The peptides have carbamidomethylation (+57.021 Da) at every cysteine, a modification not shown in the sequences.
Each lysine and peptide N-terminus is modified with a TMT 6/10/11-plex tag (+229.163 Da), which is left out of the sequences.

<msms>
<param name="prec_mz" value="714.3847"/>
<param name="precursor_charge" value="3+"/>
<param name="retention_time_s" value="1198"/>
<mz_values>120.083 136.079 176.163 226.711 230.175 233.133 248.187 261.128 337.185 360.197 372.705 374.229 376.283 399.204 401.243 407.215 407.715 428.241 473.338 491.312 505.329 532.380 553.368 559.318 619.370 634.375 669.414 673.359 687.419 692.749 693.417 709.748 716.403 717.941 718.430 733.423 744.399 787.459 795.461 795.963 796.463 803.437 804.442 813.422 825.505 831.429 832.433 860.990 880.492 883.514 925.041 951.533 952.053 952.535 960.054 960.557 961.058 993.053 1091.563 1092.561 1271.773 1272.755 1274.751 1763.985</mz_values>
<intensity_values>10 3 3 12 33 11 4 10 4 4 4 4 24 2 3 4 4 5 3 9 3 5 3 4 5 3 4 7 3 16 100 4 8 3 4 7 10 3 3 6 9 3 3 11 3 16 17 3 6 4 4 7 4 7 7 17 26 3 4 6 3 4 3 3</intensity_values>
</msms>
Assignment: SQNNASPYVAFNQDK (prob. 99%)
PTMs: only the fixed ones
Formula: C88[13C]8H147N23[15N]2O30
Calculated mass: 2140.0955 Da
Matched intensity: 38%
Backbone bonds with an ion: 11 of 14
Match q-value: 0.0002
Observed mass: 2140.132 Da
Residues whose order the peaks leave open: S1-N3, P7-Y8
Annotation:
376.28: y1
491.31: y2
619.37: y3
733.42: y4
880.49: y5
951.53: y6
559.32: b3
673.36: b4
744.40: b5
831.43: b6
1091.56: b8
716.40: y4-NH3
428.24: b2-NH3
813.42: b6-H2O
803.44: a6
360.20: int(PYV)
120.08: immonium F
136.08: immonium Y
230.18: cleaved tag
804.44: a6 isotope
832.43: b6 isotope
952.54: y6 isotope

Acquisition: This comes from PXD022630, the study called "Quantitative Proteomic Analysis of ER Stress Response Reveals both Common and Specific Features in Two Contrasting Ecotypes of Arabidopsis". Biological source: Arabidopsis thaliana. Whole 9-day-old seedlings treated 12 h with 5 µg/mL tunicamycin or untreated; urea lysis, TCA precipitation, trypsin digestion, TMT labelling, high-pH reverse-phase fractionation, nanoLC-MS/MS on Q Exactive Plus. Sample conditions: material: whole seedlings. Proteolysis was carried out with trypsin. Fragmented by HCD.